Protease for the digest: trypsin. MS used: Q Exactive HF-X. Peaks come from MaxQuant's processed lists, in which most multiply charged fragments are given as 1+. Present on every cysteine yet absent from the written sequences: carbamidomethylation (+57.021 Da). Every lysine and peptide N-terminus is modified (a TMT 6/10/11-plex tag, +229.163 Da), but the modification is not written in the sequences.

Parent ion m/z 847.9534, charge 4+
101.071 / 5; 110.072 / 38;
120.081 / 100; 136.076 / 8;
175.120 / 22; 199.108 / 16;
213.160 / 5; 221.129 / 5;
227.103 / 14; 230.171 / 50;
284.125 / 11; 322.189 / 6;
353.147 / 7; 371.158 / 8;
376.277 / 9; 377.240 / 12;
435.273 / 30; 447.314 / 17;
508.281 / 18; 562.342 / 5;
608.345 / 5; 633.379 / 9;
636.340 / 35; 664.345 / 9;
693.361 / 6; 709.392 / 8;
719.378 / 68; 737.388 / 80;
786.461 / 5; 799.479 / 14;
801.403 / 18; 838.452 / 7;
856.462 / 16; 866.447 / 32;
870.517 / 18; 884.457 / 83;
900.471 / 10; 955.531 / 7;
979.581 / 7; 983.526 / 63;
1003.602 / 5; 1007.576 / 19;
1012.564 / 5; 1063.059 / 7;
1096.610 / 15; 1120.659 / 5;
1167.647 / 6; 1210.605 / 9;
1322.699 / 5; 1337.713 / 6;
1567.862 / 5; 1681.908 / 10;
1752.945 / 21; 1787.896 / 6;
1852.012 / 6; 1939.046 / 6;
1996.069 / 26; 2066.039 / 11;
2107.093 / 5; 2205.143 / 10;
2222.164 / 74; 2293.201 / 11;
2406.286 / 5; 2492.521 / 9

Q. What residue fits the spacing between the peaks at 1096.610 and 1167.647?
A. Measured gap 71.037 versus residue mass 71.037: a match to alanine (A).

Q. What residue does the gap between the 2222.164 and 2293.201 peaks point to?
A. Taking the difference yields 71.037, in agreement with alanine (A), residue mass 71.037.

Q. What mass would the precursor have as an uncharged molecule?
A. 3387.784 Da, calculated as (m/z − 1.00728) × 4.

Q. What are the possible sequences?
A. FMQTFVLAPEGSVANKFYVHNDIFR
P(correct): 99%

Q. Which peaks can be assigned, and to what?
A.
| m/z | ion |
|---|---|
| 175.120 | y1 |
| 322.189 | y2 |
| 435.273 | y3 |
| 664.345 | y5 |
| 801.403 | y6 |
| 900.471 | y7 |
| 1210.605 | y9 |
| 1567.862 | y10 |
| 1681.908 | y11 |
| 1752.945 | y12 |
| 1852.012 | y13 |
| 1939.046 | y14 |
| 1996.069 | y15 |
| 1063.059 | y16^2+ |
| 2222.164 | y17 |
| 2293.201 | y18 |
| 2406.286 | y19 |
| 377.240 | b1 |
| 508.281 | b2 |
| 636.340 | b3 |
| 737.388 | b4 |
| 884.457 | b5 |
| 983.526 | b6 |
| 1096.610 | b7 |
| 1167.647 | b8 |
| 2107.093 | y16-H2O |
| 2205.143 | y17-NH3 |
| 719.378 | b4-H2O |
| 866.447 | b5-H2O |
| 608.345 | a3 |
| 709.392 | a4 |
| 856.462 | a5 |
| 955.531 | a6 |
| 199.108 | int(PE-CO) |
| 213.160 | int(VL) |
| 227.103 | int(PE) |
| 284.125 | int(PEG) |
| 371.158 | int(PEGS) |
| 101.071 | immonium Q |
| 110.072 | immonium H |
| 120.081 | immonium F |
| 136.076 | immonium Y |
| 230.171 | tag ion |

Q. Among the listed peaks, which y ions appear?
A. y1, y2, y3, y5, y6, y7, y9, y10, y11, y12, y13, y14, y15, y16, y17, y18 and y19.